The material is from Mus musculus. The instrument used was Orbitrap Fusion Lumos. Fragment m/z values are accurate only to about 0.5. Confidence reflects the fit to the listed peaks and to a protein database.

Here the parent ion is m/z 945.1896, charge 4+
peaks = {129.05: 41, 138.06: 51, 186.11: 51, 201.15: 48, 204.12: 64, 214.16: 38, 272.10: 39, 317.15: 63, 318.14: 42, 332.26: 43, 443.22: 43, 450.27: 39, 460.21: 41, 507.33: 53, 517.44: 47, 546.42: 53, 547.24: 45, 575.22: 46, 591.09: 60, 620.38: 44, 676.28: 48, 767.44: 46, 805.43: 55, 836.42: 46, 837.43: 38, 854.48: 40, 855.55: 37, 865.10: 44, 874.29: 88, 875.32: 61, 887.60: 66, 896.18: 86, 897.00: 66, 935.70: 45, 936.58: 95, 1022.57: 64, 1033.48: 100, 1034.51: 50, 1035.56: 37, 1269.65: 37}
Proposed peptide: no reliable match
Neutral mass: 3776.729 Da